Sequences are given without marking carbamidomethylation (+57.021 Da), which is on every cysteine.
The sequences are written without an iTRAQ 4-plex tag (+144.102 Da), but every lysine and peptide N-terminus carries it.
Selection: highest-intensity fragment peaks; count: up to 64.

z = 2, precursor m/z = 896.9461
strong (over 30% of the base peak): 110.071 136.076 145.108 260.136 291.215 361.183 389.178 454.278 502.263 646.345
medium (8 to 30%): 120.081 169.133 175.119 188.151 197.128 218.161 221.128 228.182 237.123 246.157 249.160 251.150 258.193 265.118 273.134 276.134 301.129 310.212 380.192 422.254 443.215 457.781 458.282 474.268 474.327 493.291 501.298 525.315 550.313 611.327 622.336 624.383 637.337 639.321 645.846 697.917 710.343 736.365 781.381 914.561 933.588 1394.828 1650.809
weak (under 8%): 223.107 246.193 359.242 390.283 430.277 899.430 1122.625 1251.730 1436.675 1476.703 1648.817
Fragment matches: 291.215 -> y(1), 390.283 -> y(2), 550.313 -> y(3), 710.343 -> y(4), 781.381 -> y(5), 258.193 -> b(1), 359.242 -> b(2), 736.365 -> b(5), 899.430 -> b(6), 120.081 -> immonium F, 136.076 -> immonium Y, 145.108 -> tag ion
Hits:
  ITFDDYIACCVK [98%]
Modifications: only the fixed ones
Error: -0.1 ppm
Matched intensity: 22%
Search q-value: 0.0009
From protein: Sorcin (Sri, Q6P069)
Protein's organism: Mus musculus

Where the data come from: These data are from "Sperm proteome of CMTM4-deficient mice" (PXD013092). The biological source of the sample is Mus musculus. Proteolysis was carried out with trypsin. Recorded on Q Exactive.